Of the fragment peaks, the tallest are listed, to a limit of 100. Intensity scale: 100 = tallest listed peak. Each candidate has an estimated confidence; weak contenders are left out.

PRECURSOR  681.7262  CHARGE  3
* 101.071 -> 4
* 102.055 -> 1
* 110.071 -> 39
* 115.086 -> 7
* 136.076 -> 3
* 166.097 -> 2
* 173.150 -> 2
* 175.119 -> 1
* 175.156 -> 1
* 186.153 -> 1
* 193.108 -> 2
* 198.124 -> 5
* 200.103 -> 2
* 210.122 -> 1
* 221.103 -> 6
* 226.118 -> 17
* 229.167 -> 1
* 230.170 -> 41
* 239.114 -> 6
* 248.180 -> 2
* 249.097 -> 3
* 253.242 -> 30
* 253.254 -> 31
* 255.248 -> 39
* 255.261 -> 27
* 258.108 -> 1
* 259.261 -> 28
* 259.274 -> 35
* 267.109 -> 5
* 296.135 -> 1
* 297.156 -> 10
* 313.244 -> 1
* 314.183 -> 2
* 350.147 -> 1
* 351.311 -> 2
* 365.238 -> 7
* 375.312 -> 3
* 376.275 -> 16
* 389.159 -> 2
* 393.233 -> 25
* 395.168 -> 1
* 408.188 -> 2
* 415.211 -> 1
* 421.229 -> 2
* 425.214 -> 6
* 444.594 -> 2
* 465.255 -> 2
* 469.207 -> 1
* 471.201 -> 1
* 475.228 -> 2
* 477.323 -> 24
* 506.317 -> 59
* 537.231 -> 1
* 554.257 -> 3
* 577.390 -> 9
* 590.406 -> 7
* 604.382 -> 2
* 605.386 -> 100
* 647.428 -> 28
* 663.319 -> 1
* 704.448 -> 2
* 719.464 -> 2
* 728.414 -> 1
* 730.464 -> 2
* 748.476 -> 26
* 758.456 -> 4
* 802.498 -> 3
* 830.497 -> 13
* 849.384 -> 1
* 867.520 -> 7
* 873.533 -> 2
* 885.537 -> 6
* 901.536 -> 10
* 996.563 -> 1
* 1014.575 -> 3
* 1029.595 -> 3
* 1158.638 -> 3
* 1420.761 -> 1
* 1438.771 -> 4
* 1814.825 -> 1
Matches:
1) [TMT6plex]-YLVPQAQEHTGITK[TMT6plex]	99%
Modified residues: a TMT 6/10/11-plex tag on the N-terminus and a TMT 6/10/11-plex tag on K14
Molecular formula: C87[13C]8H153N21[15N]2O26
Theoretical neutral mass: 2042.1566 Da
Explained intensity: 67%
Backbone bonds with an ion: 12 of 13
From protein: endopeptidase La (MGAL_10B003575, A0A8B6GU80)
Location: 224-237
Species: Mytilus galloprovincialis
Observed mass: 2042.157 Da
Residues the ladder does not order: P4-Q5
Assignments: 376.28 -> y1; 477.32 -> y2; 590.41 -> y3; 647.43 -> y4; 748.48 -> y5; 885.54 -> y6; 1014.58 -> y7; 1438.77 -> y11; 393.23 -> b1; 506.32 -> b2; 605.39 -> b3; 830.50 -> b5; 901.54 -> b6; 1029.60 -> b7; 1158.64 -> b8; 730.46 -> y5-H2O; 867.52 -> y6-H2O; 996.56 -> y7-H2O; 1420.76 -> y11-H2O; 365.24 -> a1; 577.39 -> a3; 802.50 -> a5; 873.53 -> a6; 198.12 -> internal-PQ-CO; 200.10 -> internal-QA; 221.10 -> internal-HT-H2O; 226.12 -> internal-PQ; 239.11 -> internal-HT; 249.10 -> internal-EH-H2O; 258.11 -> internal-QE; 267.11 -> internal-EH; 296.14 -> internal-HTG; 297.16 -> internal-PQA; 395.17 -> internal-QEH; 425.21 -> internal-PQAQ; 554.26 -> internal-PQAQE; 101.07 -> Imm-Q; 102.06 -> Imm-E; 110.07 -> Imm-H; 136.08 -> Imm-Y; 230.17 -> cleaved tag

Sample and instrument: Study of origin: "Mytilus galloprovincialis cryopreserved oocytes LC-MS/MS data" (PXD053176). In terms of species, the sample is from Mytilus galloprovincialis. Experimental condition: material: oocytes; multiplexed conditions: seawater control, DMSO 1.5 M, ethylene glycol 1.5 M, each cryoprotectant with flash freezing or monitored slow freezing; fraction: 5. Digestion of the proteins employed trypsin. Run on LTQ Orbitrap Elite.